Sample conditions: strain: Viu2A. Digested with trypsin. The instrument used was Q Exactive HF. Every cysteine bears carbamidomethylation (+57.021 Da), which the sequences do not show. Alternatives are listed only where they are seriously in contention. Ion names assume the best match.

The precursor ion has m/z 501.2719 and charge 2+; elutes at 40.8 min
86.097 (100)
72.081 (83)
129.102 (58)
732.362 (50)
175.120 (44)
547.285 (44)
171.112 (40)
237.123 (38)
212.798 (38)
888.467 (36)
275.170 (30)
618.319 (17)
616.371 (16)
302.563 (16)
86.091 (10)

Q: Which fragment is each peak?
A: 175.120 -> y1, 547.285 -> y5, 618.319 -> y6, 732.362 -> y7, 888.467 -> y9, 171.112 -> b2, 72.081 -> imm. V, 86.097 -> imm. L/I

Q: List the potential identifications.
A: IGVNAGSLDR [0.99]

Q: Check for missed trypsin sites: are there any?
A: Zero.

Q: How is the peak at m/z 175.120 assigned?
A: m/z 175.120: y1, the last residue (R), charge 1+.

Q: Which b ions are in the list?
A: b2.

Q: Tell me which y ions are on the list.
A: y1, y5, y6, y7 and y9.